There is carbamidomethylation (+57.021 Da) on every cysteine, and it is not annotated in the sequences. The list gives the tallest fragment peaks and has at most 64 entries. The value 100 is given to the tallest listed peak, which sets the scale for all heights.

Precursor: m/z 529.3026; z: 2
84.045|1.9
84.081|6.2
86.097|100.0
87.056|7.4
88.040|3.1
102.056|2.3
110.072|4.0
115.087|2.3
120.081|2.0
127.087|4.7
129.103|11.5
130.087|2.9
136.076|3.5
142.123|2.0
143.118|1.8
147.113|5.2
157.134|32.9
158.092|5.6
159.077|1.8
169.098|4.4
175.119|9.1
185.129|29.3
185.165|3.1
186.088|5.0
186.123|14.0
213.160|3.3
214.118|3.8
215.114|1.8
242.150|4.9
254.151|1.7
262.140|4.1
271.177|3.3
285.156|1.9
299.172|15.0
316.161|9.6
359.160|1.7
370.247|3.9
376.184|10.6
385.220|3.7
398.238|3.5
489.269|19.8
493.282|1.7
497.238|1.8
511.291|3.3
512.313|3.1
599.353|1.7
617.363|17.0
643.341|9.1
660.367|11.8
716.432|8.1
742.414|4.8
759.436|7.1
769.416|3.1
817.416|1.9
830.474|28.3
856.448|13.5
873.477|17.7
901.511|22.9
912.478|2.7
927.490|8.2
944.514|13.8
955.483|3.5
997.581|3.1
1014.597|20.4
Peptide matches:
  IANVK(carb)INDK, probable, 90%
Mods: carbamylation on K5
Molecular formula: C45H80N14O15
Calculated monoisotopic mass: 1056.5928 Da
Matched intensity: 67%
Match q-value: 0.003
Measured neutral mass: 1056.591 Da
Assigned peaks: imm(L/I) (86.097) | a2 (157.134) | b2 (185.129) | y4 (489.269) | y7 (873.477) | b3 (299.172) | int NV-CO (186.123) | y8 (944.514) | y7-NH3 (856.448) | y5 (660.367) | y1-H2O (129.103) | y3 (376.184) | y5-NH3 (643.341) | y8-NH3 (927.490) | imm(N) (87.056) | y6 (759.436) | imm(K-NH3) (84.081) | int AN-CO (158.092) | y1 (147.113) | int AN (186.088) | y6-NH3 (742.414) | y2 (262.140) | a4 (370.247) | int NV (214.118) | int NVK(carb) (385.220) | b4 (398.238) | a3 (271.177) | imm(D) (88.040) | y1-NH3 (130.087) | int ANV (285.156) | y3-NH3 (359.160)

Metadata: Source organism: Pseudomonas aeruginosa BWHPSA046. Conditions of this sample: strain: PAO1; material: total cell lysate; extract: streptavidin enrichment of desthiobiotin-clicked proteins. Digestion of the proteins employed trypsin. Which instrument? Q Exactive Plus. Fragment m/z values are singly charged equivalents where a charge could be assigned, and as recorded otherwise.